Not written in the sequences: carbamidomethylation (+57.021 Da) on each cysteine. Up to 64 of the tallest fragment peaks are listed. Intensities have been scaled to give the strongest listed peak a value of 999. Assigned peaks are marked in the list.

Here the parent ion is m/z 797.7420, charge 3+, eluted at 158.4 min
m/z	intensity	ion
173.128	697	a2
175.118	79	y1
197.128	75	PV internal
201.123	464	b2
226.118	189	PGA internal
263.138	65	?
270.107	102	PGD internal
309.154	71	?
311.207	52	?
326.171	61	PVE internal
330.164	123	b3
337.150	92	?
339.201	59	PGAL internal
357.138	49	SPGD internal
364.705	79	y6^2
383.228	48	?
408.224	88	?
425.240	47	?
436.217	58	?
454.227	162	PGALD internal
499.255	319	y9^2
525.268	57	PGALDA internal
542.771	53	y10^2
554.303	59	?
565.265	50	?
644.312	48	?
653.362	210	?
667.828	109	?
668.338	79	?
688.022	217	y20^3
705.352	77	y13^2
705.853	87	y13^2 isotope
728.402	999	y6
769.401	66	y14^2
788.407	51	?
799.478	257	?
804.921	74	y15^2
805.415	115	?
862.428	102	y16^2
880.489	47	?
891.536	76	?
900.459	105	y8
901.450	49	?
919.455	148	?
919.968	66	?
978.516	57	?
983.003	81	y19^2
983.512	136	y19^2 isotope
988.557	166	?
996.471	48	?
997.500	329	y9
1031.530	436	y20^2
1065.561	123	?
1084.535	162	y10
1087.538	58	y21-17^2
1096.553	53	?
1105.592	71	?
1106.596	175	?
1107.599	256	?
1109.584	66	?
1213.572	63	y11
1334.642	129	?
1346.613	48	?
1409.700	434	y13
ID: SLEPGALDAKPVESPGDPNQLTR
Confidence in the match: very high
Mods: none; Molecular formula: C102H167N29O37; Calculated mass: 2390.2078 Da; Mass error: -1.5 ppm; Intensity explained: 66%; Backbone bonds with an ion: 13 of 22; Protein match: Serine/threonine-protein phosphatase 1 regulatory subunit 10 (PPP1R10, Q96QC0); Residues: 369-391; Organism: Homo sapiens

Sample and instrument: Biological source: Homo sapiens. Experimental condition: strain: K562; treatment: none (nuclear proteome); extract: nuclear extract, FASP digest; method: label-free, SAX fractionation; fraction: SAX pH 11. Precursors were fragmented using HCD.